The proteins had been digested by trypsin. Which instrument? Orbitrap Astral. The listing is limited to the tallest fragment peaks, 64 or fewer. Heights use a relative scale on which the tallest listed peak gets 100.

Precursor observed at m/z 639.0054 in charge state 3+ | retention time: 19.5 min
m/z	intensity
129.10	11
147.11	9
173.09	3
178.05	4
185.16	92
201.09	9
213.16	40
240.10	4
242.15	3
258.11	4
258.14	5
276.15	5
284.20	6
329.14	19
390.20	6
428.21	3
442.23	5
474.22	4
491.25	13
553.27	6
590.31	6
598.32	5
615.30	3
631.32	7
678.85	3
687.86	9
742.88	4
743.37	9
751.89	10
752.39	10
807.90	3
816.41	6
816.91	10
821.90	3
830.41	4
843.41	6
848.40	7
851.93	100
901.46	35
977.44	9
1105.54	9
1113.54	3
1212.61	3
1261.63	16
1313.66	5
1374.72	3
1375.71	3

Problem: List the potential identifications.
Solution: IVAEQLGVKEEEVTNEK (firm, 99%)

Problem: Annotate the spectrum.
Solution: 851.93 = y15(2+), 185.16 = a2, 213.16 = b2, 901.46 = y16(2+), 329.14 = internal-AEQ, 1261.63 = y11, 491.25 = y4, 129.10 = y1-18, 816.91 = y14(2+) isotope, 752.39 = y13(2+) isotope, 751.89 = y13(2+), 687.86 = y12(2+), 1105.54 = y9, 201.09 = internal-AE, 147.11 = y1, 743.37 = y13-17(2+), 977.44 = y8, 848.40 = y7, 631.32 = y11(2+), 816.41 = y14(2+), 553.27 = y9(2+), 590.31 = y5, 843.41 = y15-17(2+), 390.20 = y3, 284.20 = b3, 258.14 = y2-18, 276.15 = y2, 442.23 = internal-AEQL, 742.88 = y13-18(2+), 258.11 = internal-EQ, 474.22 = y4-17, 240.10 = internal-EQ-18, 1375.71 = y12 isotope, 173.09 = internal-AE-28, 242.15 = internal-QL, 1374.72 = y12, 428.21 = internal-VAEQ, 678.85 = y12-18(2+)

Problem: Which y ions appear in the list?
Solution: y1, y2, y3, y4, y5, y7, y8, y9, y11, y12, y13, y14, y15 and y16.

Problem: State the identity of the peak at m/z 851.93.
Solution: The peak at m/z 851.93 is assigned to y15(2+), which represents the last 15 residues (AEQLGVKEEEVTNEK), charge 2+.